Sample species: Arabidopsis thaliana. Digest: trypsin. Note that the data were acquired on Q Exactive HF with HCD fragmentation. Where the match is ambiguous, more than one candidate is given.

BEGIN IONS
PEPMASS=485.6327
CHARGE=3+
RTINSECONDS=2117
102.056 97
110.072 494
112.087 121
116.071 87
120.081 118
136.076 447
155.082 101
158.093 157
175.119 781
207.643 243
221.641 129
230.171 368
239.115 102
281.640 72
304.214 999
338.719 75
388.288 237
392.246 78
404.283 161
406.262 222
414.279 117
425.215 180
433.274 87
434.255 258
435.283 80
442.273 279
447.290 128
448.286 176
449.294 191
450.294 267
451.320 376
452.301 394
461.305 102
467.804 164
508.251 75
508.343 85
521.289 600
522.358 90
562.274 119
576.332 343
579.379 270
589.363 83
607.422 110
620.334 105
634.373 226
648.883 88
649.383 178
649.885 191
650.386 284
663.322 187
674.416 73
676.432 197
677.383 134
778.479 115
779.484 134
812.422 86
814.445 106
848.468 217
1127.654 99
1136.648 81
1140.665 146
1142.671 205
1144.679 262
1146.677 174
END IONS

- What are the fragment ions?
  175.119 y1 +R, 607.422 y2 +K[+304.2071], 304.214 y2++, 467.804 y5++ +LVD, 406.262 b1 +[+304.2071]-T, 521.289 b2 +D, 634.373 b3 +L, 848.468 b5 +VD, 158.093 y1-NH3, 112.087 imm(R-NH3)

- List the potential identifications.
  {"[+304.2071]-TDLVDK[+304.2071]R": "highly likely, 90%"}

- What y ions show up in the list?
  y1, y2 and y5.

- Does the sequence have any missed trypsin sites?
  Yes, 1: after K6.